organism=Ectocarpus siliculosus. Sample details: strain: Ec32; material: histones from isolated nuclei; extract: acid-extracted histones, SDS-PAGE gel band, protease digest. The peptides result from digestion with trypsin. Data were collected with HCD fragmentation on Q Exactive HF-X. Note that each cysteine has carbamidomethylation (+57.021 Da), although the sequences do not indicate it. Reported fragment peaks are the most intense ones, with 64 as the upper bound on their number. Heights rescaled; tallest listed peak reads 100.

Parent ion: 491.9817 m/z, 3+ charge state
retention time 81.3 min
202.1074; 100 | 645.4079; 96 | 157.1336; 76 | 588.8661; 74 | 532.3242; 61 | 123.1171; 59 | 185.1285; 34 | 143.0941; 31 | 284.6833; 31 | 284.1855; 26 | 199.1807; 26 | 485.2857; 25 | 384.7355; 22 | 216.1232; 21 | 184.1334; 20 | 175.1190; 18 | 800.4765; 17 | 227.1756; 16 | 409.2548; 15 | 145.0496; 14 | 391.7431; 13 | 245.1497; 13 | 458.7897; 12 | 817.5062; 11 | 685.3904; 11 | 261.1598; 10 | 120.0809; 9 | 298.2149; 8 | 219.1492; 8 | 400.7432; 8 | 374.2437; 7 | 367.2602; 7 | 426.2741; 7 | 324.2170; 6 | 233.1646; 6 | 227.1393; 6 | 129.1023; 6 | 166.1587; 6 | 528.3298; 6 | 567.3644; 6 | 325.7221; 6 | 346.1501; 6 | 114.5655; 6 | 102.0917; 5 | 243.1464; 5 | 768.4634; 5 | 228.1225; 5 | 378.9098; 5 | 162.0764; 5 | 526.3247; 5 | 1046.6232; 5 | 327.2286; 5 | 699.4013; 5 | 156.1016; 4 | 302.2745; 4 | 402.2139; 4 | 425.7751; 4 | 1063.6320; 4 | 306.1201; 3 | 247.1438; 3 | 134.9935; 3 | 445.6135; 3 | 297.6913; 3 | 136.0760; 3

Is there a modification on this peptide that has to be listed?
Nope.

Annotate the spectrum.
175.12 → y1 +R
817.51 → y6
409.25 → y6²⁺
458.79 → y7²⁺ +V
1063.63 → y8 +F
532.32 → y8²⁺
588.87 → y9²⁺ +I
645.41 → y10²⁺ +I
185.13 → b2 +AI
298.21 → b3 +I
800.48 → y6-NH3
400.74 → y6-NH3²⁺
1046.62 → y8-NH3
157.13 → a2
199.18 → II-CO internal
219.15 → FV-CO internal
227.18 → II internal
233.16 → IF-CO internal
247.14 → FV internal
261.16 → IF internal
374.24 → IIF internal
120.08 → F immonium
136.08 → Y immonium

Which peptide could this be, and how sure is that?
AIIIFVPYRLLR (confident)

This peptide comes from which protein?
40S ribosomal protein S7 (Esi_0055_0017, D7G463), residues 578 to 589.

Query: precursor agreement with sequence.
From the calculated m/z, 491.9817, an error of +0.1 ppm follows.

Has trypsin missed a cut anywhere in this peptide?
Missed after R9; count 1.